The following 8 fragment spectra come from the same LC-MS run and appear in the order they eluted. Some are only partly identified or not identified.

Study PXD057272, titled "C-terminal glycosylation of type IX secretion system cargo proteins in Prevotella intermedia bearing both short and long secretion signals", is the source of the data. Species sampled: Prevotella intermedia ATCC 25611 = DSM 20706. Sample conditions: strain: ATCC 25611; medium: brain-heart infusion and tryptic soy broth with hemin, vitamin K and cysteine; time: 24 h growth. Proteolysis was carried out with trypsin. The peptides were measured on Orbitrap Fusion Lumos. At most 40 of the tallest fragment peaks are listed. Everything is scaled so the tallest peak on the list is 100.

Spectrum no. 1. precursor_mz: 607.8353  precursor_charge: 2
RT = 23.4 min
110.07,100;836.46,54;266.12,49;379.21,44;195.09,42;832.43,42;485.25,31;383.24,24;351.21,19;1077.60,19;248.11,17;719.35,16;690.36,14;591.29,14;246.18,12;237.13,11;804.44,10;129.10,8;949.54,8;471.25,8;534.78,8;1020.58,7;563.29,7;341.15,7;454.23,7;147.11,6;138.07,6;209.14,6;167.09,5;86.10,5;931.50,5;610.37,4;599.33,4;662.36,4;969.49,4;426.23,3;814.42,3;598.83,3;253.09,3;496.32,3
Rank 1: HGAIPENIHVK - 99%
Modified residues: none | Monoisotopic mass: 1213.6568 Da | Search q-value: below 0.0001 | Protein's organism: Prevotella intermedia
Assigned peaks:
110.07,100 [imm(H)];836.46,54 [y7];266.12,49 [b3];379.21,44 [b4];195.09,42 [b2];832.43,42 [b8];485.25,31 [b9 2+];383.24,24 [y3];351.21,19 [a4];1077.60,19 [y10];248.11,17 [b3-H2O];719.35,16 [b7];690.36,14 [internal-PENIHV];591.29,14 [internal-PENIH];246.18,12 [y2];237.13,11 [internal-HV];804.44,10 [a8];129.10,8 [y1-H2O];949.54,8 [y8];471.25,8 [unknown];534.78,8 [b10 2+];1020.58,7 [y9];563.29,7 [unknown];341.15,7 [internal-PEN];454.23,7 [internal-IPEN];147.11,6 [y1];138.07,6 [unknown];209.14,6 [internal-HV-CO];167.09,5 [a2];86.10,5 [imm(L/I)];931.50,5 [unknown];610.37,4 [y5];599.33,4 [precursor-H2O 2+ M+1];662.36,4 [unknown];969.49,4 [b9];426.23,3 [unknown];814.42,3 [b8-H2O];598.83,3 [precursor-H2O 2+];253.09,3 [unknown];496.32,3 [y4]

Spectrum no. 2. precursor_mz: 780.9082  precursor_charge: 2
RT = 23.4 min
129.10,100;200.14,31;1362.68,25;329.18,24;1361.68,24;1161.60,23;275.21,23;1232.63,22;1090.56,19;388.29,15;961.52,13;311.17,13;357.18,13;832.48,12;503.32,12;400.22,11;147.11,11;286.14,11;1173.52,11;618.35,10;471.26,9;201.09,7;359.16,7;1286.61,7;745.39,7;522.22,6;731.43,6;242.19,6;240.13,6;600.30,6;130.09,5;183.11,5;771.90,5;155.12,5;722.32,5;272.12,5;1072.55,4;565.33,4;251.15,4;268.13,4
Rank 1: AKEAAEETIDDIKK - 99%
Modified residues: none | Monoisotopic mass: 1559.8043 Da | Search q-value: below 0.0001 | Protein's organism: Prevotella intermedia
Assigned peaks:
129.10,100 [y1-H2O];200.14,31 [b2];1362.68,25 [y12 M+1];329.18,24 [b3];1361.68,24 [y12];1161.60,23 [y10];275.21,23 [y2];1232.63,22 [y11];1090.56,19 [y9];388.29,15 [y3];961.52,13 [y8];311.17,13 [b3-H2O];357.18,13 [unknown];832.48,12 [y7];503.32,12 [y4];400.22,11 [b4];147.11,11 [y1];286.14,11 [unknown];1173.52,11 [b11];618.35,10 [y5];471.26,9 [b5];201.09,7 [internal-EA];359.16,7 [unknown];1286.61,7 [b12];745.39,7 [y13 2+];522.22,6 [unknown];731.43,6 [y6];242.19,6 [internal-IK];240.13,6 [unknown];600.30,6 [b6];130.09,5 [y1-NH3];183.11,5 [b2-NH3];771.90,5 [precursor-H2O 2+];155.12,5 [unknown];722.32,5 [unknown];272.12,5 [internal-EAA];1072.55,4 [y9-H2O];565.33,4 [unknown];251.15,4 [unknown];268.13,4 [unknown]

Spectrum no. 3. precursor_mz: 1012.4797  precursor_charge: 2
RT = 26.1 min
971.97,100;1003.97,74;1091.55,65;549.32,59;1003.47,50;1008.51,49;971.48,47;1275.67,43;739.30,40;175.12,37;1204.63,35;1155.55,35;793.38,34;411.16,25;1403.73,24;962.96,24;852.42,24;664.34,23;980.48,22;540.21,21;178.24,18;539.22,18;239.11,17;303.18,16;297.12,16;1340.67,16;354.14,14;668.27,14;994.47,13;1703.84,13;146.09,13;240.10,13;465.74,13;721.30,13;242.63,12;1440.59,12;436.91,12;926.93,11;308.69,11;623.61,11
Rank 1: QQGGGEQAIM(ox)SKEDFVQR - 90%
Modified residues: oxidation on M10 | Monoisotopic mass: 2022.9429 Da | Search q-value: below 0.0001 | Protein's organism: Prevotella intermedia
Assigned peaks:
971.97,100 [unknown];1003.97,74 [precursor-NH3 2+];1091.55,65 [y9-CH4SO];549.32,59 [y4];1003.47,50 [precursor-H2O 2+];1008.51,49 [y8];971.48,47 [unknown];1275.67,43 [y11-CH4SO];739.30,40 [b8-NH3];175.12,37 [y1];1204.63,35 [y10-CH4SO];1155.55,35 [y9];793.38,34 [y6];411.16,25 [b5-NH3];1403.73,24 [y12-CH4SO];962.96,24 [unknown];852.42,24 [unknown];664.34,23 [y5];980.48,22 [precursor-CH4SO 2+];540.21,21 [b6-NH3];178.24,18 [unknown];539.22,18 [b6-H2O];239.11,17 [b2-H2O];303.18,16 [y2];297.12,16 [b3-NH3];1340.67,16 [unknown];354.14,14 [b4-NH3];668.27,14 [b7-NH3];994.47,13 [unknown];1703.84,13 [y16-CH4SO];146.09,13 [unknown];240.10,13 [b2-NH3];465.74,13 [unknown];721.30,13 [unknown];242.63,12 [unknown];1440.59,12 [unknown];436.91,12 [unknown];926.93,11 [unknown];308.69,11 [unknown];623.61,11 [unknown]

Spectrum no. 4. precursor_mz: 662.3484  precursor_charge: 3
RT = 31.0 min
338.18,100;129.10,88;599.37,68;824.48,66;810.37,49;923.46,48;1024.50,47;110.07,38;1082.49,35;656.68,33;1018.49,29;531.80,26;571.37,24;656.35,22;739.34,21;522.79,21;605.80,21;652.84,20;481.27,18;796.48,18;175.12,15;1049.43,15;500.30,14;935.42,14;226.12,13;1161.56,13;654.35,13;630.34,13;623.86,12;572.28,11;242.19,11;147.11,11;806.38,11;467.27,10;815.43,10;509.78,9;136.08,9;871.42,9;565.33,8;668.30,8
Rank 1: RVPFVPQHTLAANTDYR - 99%
Modified residues: none | Monoisotopic mass: 1984.0279 Da | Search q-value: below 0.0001
Assigned peaks:
338.18,100 [y2];129.10,88 [unknown];599.37,68 [b5];824.48,66 [b7];810.37,49 [y7];923.46,48 [y8];1024.50,47 [y9];110.07,38 [imm(H)];1082.49,35 [unknown];656.68,33 [precursor-NH3 3+];1018.49,29 [unknown];531.80,26 [b9 2+];571.37,24 [a5];656.35,22 [precursor-H2O 3+];739.34,21 [y6];522.79,21 [b9-H2O 2+];605.80,21 [unknown];652.84,20 [unknown];481.27,18 [b8 2+];796.48,18 [a7];175.12,15 [y1];1049.43,15 [unknown];500.30,14 [b4];935.42,14 [unknown];226.12,13 [internal-PQ];1161.56,13 [y10];654.35,13 [unknown];630.34,13 [unknown];623.86,12 [b11 2+];572.28,11 [y10-H2O 2+];242.19,11 [unknown];147.11,11 [unknown];806.38,11 [unknown];467.27,10 [unknown];815.43,10 [b15-H2O 2+];509.78,9 [unknown];136.08,9 [imm(Y)];871.42,9 [unknown];565.33,8 [unknown];668.30,8 [y5]

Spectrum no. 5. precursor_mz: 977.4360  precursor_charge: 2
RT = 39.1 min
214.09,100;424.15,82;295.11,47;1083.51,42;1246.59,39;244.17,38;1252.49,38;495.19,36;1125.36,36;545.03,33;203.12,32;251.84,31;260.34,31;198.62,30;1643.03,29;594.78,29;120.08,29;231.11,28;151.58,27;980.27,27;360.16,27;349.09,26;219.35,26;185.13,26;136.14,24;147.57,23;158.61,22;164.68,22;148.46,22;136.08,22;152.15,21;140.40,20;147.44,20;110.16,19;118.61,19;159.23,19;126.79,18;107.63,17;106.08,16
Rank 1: FM(ox)EAVNYGYIDNYNPK - 90%
Modified residues: oxidation on M2 | Monoisotopic mass: 1952.8615 Da | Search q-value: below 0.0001
Assigned peaks:
214.09,100 [unknown];424.15,82 [b3];295.11,47 [b2];1083.51,42 [y9];1246.59,39 [y10];244.17,38 [y2];1252.49,38 [unknown];495.19,36 [b4];1125.36,36 [unknown];545.03,33 [unknown];203.12,32 [unknown];251.84,31 [unknown];260.34,31 [unknown];198.62,30 [unknown];1643.03,29 [unknown];594.78,29 [unknown];120.08,29 [imm(F)];231.11,28 [b2-CH4SO];151.58,27 [unknown];980.27,27 [unknown];360.16,27 [b3-CH4SO];349.09,26 [unknown];219.35,26 [unknown];185.13,26 [unknown];136.14,24 [unknown];147.57,23 [unknown];158.61,22 [unknown];164.68,22 [unknown];148.46,22 [unknown];136.08,22 [imm(Y)];152.15,21 [unknown];140.40,20 [unknown];147.44,20 [unknown];110.16,19 [unknown];118.61,19 [unknown];159.23,19 [unknown];126.79,18 [unknown];107.63,17 [unknown];106.08,16 [unknown]

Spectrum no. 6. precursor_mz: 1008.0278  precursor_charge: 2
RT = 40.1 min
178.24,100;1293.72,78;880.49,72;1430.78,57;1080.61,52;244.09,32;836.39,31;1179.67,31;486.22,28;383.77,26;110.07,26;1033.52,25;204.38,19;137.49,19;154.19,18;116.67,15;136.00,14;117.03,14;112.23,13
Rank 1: IEQDVHNVSISVYGSVLR - 90%
Modified residues: none | Monoisotopic mass: 2014.0484 Da | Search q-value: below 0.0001
Assigned peaks:
178.24,100 [unknown];1293.72,78 [y12];880.49,72 [y8];1430.78,57 [y13];1080.61,52 [y10];244.09,32 [internal-QD];836.39,31 [b7];1179.67,31 [y11];486.22,28 [b4];383.77,26 [unknown];110.07,26 [imm(H)];1033.52,25 [unknown];204.38,19 [unknown];137.49,19 [unknown];154.19,18 [unknown];116.67,15 [unknown];136.00,14 [unknown];117.03,14 [unknown];112.23,13 [unknown]

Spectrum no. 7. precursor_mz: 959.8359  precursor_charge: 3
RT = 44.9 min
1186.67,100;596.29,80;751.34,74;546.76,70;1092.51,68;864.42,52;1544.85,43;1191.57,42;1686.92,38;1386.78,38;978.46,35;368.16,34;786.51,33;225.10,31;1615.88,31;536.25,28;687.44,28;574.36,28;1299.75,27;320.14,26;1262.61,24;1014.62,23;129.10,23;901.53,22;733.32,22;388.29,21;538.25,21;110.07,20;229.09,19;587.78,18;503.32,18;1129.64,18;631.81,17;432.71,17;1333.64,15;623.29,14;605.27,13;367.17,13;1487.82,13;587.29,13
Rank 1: HSEPATQINNVAAGTSLGDLDVLADLKK - 99%
Modified residues: none | Monoisotopic mass: 2876.4880 Da | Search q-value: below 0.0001 | Protein's organism: Prevotella intermedia
Assigned peaks:
1186.67,100 [y11];596.29,80 [b11 2+];751.34,74 [b7];546.76,70 [b10 2+];1092.51,68 [b10];864.42,52 [b8];1544.85,43 [y15];1191.57,42 [b11];1686.92,38 [y17];1386.78,38 [y13];978.46,35 [b9];368.16,34 [unknown];786.51,33 [y7];225.10,31 [b2];1615.88,31 [y16];536.25,28 [unknown];687.44,28 [y6];574.36,28 [y5];1299.75,27 [y12];320.14,26 [unknown];1262.61,24 [b12];1014.62,23 [y9];129.10,23 [y1-H2O];901.53,22 [y8];733.32,22 [b7-H2O];388.29,21 [y3];538.25,21 [b10-NH3 2+];110.07,20 [imm(H)];229.09,19 [internal-NN];587.78,18 [b11-NH3 2+];503.32,18 [y4];1129.64,18 [y10];631.81,17 [b12 2+];432.71,17 [b8 2+];1333.64,15 [b13];623.29,14 [unknown];605.27,13 [b6-H2O];367.17,13 [b7-H2O 2+];1487.82,13 [y14];587.29,13 [b11-H2O 2+]

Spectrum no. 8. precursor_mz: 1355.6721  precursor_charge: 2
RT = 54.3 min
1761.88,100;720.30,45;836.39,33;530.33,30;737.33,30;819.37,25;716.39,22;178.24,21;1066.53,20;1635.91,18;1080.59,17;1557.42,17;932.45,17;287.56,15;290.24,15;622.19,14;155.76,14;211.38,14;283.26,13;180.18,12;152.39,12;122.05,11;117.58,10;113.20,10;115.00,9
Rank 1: QVEQDHVIPSVYNLWADADLLER - 60% or another sequence or form - 40%
Assigned peaks:
1761.88,100 [y15];720.30,45 [b6-NH3];836.39,33 [b7];530.33,30 [y4];737.33,30 [b6];819.37,25 [b7-NH3];716.39,22 [y6];178.24,21 [unknown];1066.53,20 [unknown];1635.91,18 [unknown];1080.59,17 [unknown];1557.42,17 [unknown];932.45,17 [b8-NH3];287.56,15 [unknown];290.24,15 [unknown];622.19,14 [unknown];155.76,14 [unknown];211.38,14 [unknown];283.26,13 [unknown];180.18,12 [unknown];152.39,12 [unknown];122.05,11 [unknown];117.58,10 [unknown];113.20,10 [unknown];115.00,9 [unknown]